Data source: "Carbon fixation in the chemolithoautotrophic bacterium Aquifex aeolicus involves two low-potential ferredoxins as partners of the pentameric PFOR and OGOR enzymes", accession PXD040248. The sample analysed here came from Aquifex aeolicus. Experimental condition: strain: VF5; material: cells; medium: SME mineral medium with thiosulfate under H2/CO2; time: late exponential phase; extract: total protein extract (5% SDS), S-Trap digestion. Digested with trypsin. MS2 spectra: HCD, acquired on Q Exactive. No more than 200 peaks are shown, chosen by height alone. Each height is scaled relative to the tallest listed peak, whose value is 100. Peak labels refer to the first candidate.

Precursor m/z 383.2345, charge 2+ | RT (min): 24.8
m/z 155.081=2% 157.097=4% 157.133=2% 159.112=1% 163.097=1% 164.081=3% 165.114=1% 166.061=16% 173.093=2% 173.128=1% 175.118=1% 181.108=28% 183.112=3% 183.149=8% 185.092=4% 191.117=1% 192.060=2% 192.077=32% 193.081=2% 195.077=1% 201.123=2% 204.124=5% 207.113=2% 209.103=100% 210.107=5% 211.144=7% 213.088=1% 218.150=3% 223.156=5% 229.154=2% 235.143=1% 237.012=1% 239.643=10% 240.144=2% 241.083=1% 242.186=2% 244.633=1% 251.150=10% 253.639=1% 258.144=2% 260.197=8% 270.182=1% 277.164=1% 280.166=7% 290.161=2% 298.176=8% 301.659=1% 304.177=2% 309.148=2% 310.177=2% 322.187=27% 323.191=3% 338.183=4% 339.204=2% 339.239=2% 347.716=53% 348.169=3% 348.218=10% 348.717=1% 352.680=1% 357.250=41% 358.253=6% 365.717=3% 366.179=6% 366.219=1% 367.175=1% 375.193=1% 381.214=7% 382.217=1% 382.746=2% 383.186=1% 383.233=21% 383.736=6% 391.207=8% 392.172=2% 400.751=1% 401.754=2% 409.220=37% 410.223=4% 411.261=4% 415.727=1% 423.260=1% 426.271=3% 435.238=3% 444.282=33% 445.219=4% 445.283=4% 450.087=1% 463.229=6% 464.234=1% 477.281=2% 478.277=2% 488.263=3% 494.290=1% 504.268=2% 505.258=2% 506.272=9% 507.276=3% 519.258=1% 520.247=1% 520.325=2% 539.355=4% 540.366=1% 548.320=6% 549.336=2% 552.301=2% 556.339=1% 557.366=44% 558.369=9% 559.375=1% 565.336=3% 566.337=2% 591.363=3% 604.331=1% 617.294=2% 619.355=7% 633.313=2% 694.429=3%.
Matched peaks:
260.197 → y2
357.250 → y3
444.282 → y4
557.366 → y5
694.429 → y6
347.716 → y6(2+)
209.103 → b2
322.187 → b3
409.220 → b4
506.272 → b5
253.639 → b5(2+)
619.355 → b6
242.186 → y2-H2O
339.239 → y3-H2O
426.271 → y4-H2O
539.355 → y5-H2O
270.182 → y5-H2O(2+)
339.204 → y6-NH3(2+)
304.177 → b3-H2O
391.207 → b4-H2O
488.263 → b5-H2O
244.633 → b5-H2O(2+)
181.108 → a2
478.277 → a5
591.363 → a6
383.233 → precursor(2+)
157.097 → internal SP-CO
173.128 → internal IS-CO
183.112 → internal IS-H2O
183.149 → internal PL-CO
185.092 → internal SP
201.123 → internal IS
211.144 → internal PL
223.156 → internal HI-CO
251.150 → internal HI
280.166 → internal ISP-H2O
298.176 → internal ISP
338.183 → internal HIS
411.261 → internal ISPL
435.238 → internal HISP
210.107 → b2 isotope
323.191 → b3 isotope
348.218 → y6(2+) isotope
348.717 → y6(2+) 2nd isotope
358.253 → y3 isotope
383.736 → precursor(2+) isotope
410.223 → b4 isotope
445.283 → y4 isotope
507.276 → b5 isotope
558.369 → y5 isotope
559.375 → y5 2nd isotope
Rank 1: AHISPLK
Assignment confidence: 0.99
Molecular formula: C35H60N10O9
Mass error: -0.0 ppm
Matched intensity: 75%
Cleavages seen: 6 of 6
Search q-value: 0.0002
Organism: Aquifex aeolicus
Observed mass: 764.454 Da
Peptide ends: one end was not made by the enzyme
Order not fixed by the main ion series: none